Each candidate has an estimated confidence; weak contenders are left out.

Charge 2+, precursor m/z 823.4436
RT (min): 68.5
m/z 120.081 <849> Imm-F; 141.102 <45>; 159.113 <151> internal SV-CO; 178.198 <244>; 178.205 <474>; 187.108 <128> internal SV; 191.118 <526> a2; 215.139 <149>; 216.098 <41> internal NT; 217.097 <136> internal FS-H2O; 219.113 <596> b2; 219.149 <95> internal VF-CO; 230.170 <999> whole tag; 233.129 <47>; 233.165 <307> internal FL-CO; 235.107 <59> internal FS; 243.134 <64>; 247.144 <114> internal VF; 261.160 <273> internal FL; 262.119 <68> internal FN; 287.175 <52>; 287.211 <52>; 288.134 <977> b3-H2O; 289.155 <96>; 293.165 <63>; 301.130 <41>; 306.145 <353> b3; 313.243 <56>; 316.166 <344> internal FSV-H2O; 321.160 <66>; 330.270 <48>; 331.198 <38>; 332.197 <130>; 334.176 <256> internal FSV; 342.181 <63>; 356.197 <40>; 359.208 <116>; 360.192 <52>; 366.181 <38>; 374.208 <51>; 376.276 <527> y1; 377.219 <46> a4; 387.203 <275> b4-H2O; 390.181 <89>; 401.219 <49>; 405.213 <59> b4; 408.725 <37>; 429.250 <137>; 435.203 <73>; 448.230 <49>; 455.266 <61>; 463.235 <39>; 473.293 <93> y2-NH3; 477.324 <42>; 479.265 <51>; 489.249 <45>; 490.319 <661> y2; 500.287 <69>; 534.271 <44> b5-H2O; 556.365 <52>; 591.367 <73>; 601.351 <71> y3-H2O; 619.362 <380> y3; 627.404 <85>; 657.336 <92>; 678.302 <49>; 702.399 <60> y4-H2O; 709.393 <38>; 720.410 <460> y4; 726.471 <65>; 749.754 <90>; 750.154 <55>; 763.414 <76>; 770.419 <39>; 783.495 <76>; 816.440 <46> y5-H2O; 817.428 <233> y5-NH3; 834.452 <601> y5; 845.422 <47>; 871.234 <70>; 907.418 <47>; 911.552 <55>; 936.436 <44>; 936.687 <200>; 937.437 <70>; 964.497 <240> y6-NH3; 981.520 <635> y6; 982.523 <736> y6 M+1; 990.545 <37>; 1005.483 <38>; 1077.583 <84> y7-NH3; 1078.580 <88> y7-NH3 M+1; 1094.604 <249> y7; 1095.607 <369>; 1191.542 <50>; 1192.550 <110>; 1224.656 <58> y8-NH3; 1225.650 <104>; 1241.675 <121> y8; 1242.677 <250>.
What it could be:
1) AFSVFLFNTENK(tmt) (confident, 99%)
Modifications: a TMT 6/10/11-plex tag on K12; Chemical formula: C75[13C]4H117N16[15N]O21; Error: +0.7 ppm; Explained intensity: 70%; Backbone bonds with an ion: 10 of 11; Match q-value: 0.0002; Measured neutral mass: 1644.873 Da; Stretches of unproven order: A1-F2

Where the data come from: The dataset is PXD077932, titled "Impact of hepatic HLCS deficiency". Derived from Mus musculus. Sample details: run type: fraction series; material: liver; genotype: Hlcs floxed; time: 24 h fasted; tmt mix: eGFP-injected control and iCre-injected Hlcs liver knockout; fraction: 10. Digestion protease: trypsin. Acquired on Orbitrap Fusion Lumos with HCD.